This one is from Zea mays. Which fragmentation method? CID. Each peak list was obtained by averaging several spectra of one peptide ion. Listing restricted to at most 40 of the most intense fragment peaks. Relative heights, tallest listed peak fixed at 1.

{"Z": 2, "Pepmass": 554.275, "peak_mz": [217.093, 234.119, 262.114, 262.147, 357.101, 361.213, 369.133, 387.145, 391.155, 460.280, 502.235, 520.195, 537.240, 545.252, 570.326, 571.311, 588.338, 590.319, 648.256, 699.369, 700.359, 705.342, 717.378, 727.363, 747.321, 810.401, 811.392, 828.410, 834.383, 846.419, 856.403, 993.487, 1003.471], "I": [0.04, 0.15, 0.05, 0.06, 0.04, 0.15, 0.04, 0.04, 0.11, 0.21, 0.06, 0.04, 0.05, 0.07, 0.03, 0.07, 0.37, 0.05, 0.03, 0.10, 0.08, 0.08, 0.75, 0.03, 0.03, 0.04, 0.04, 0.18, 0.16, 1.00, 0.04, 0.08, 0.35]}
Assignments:
- 717.38: y6
- 588.34: y5
- 460.28: y4
- 828.41: y7-H2O
- 361.21: y3
- 234.12: a2
- 391.16: b3
- 699.37: y6-H2O
- 700.36: y6-NH3
- 993.49: y8
- 571.31: y5-NH3
- 262.15: y2
- 262.11: b2
- 520.20: b4
- 387.15: int. EEQ
- 369.13: int. EEQ-H2O
- 747.32: b6
- 648.26: b5
- 570.33: y5-H2O
Call: NFEEQVVSR (99%)
Modified residues: none; Molecular formula: C47H74N14O17; Calculated mass: 1106.5356 Da; Explained intensity: 56%; Bonds covered: 7 of 8; Order taken from the database: S8-R9